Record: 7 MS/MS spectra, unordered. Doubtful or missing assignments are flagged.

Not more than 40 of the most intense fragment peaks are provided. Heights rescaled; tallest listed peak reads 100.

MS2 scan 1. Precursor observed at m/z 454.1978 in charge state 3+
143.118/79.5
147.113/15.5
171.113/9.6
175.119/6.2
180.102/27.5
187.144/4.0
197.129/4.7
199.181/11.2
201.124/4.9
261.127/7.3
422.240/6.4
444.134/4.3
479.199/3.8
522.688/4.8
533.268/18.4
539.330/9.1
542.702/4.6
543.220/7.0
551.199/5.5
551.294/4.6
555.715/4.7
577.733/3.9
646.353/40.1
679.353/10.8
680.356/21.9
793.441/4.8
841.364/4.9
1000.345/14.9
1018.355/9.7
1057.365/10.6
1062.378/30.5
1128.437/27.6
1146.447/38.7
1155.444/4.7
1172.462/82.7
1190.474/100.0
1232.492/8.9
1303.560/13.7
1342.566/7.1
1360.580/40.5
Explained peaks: -
Proposed sequence: no peptide assigned

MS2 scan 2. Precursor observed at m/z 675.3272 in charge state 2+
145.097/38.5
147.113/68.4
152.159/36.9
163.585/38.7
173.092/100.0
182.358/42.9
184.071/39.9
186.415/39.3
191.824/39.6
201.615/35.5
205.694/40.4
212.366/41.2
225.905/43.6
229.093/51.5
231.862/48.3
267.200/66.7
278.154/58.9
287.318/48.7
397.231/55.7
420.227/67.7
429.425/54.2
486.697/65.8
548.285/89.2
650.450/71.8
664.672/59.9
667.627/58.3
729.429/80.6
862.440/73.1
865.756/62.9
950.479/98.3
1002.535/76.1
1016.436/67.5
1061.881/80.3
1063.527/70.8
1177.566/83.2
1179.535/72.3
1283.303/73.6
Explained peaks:
- 173.092: b2
- 548.285: y5
- 1177.566: y11
- 862.440: y8
- 1063.527: y10
- 147.113: y1
- 420.227: y4
- 278.154: y2
- 145.097: a2
Proposed sequence: TANNSSQVQAAMK (99%)
Calculated mass: 1348.6405 Da; Bonds covered: 7 of 12

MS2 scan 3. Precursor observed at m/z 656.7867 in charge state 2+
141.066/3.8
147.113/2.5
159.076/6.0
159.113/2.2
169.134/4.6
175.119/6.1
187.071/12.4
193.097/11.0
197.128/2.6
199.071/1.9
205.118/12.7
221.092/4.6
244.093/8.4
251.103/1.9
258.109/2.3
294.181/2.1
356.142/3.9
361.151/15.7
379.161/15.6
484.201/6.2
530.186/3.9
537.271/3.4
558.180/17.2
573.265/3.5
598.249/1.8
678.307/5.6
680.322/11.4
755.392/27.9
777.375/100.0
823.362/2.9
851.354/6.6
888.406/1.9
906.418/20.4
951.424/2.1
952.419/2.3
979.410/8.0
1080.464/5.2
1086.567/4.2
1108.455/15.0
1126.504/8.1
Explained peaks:
- 755.392: y7
- 906.418: y8
- 558.180: b5
- 1108.455: b10
- 205.118: y2
- 187.071: b2
- 244.093: b3
- 1126.504: y10
- 979.410: b9
- 851.354: b8
- 159.076: a2
- 1080.464: a10
- 530.186: a5
- 823.362: a8
- 952.419: a9 M+1
- 951.424: a9
- 294.181: PPV internal
- 888.406: y8-H2O
Proposed sequence: ADGYEPPVQESV with a sodium ion in place of a proton (+21.982 Da) (unlocalised) (90%)

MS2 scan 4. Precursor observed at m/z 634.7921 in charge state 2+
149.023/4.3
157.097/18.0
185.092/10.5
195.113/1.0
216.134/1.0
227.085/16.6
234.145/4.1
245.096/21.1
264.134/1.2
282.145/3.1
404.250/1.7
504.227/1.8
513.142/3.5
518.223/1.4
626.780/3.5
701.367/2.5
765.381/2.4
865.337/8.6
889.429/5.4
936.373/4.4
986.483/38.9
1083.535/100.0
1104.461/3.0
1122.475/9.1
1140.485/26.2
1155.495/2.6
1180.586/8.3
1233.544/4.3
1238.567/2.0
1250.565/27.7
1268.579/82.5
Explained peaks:
- 1268.579: prec
- 1122.475: b10
- 865.337: b7
- 936.373: b8
- 234.145: y2
- 1104.461: b10-H2O
- 1155.495: y10
- 404.250: y4
- 216.134: y2-H2O
Proposed sequence: LNQDQLDAVSK plus a calcium ion in place of two protons (+37.947 Da), site not determined (40%); something else (60%)

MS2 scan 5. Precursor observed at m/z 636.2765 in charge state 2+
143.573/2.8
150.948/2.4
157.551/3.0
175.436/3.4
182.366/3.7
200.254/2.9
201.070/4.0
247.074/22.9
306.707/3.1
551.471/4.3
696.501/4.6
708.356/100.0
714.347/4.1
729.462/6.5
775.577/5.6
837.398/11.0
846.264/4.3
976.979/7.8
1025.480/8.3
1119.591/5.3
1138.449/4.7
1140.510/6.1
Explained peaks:
- 708.356: y6
- 247.074: b2
- 837.398: y7
- 1025.480: y9
- 1140.510: y10
Proposed sequence: MDSTEPAYSE(me)K (35%); something else (65%)

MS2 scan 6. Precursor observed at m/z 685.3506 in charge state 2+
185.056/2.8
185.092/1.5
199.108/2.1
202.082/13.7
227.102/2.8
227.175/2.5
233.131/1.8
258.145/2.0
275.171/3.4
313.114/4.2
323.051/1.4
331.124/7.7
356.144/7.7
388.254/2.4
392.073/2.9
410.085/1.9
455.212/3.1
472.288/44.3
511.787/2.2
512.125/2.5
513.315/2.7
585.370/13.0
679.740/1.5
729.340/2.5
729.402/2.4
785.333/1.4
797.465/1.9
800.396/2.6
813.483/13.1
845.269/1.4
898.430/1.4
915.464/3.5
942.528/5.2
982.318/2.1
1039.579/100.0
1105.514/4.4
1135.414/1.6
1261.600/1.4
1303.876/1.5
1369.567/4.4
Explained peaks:
- 1039.579: y9
- 472.288: y4
- 202.082: b2
- 813.483: y7
- 585.370: y5
- 356.144: EPE internal
- 331.124: b3
- 942.528: y8
- 313.114: b3-H2O
- 455.212: PEEV internal
- 227.102: EP internal
- 185.056: b2-NH3
- 199.108: EP-CO internal
- 185.092: PS internal
- 785.333: b7
Proposed sequence: NSEPEEVIPSRL (99%)
Calculated mass: 1368.6885 Da; Bonds covered: 6 of 11

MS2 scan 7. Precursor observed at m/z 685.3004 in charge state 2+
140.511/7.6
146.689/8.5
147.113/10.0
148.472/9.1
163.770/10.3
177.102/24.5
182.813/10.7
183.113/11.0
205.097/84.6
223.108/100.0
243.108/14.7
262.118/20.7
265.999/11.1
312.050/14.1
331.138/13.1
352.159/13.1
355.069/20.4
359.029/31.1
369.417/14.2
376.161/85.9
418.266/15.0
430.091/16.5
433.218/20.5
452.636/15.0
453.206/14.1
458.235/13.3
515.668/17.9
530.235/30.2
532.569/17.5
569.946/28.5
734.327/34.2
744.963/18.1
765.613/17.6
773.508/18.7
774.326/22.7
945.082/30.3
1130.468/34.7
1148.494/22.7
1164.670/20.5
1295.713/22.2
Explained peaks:
- 223.108: y2
- 376.161: b4
- 205.097: b2
- 1130.468: b13-NH3
- 734.327: b8
- 530.235: b6
- 177.102: a2
- 774.326: b9-NH3
- 262.118: b3
- 243.108: NQ internal
Proposed sequence: FGGNPGGFGNQGGFG (75%); something else (25%)

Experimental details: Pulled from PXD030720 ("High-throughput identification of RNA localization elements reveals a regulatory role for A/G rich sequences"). Sampled organism(s): Mus musculus. Protease: trypsin. Measurements were performed with Q Exactive HF as the instrument. Multiply charged fragments may be listed at their singly charged m/z, since the data were charge-deconvoluted.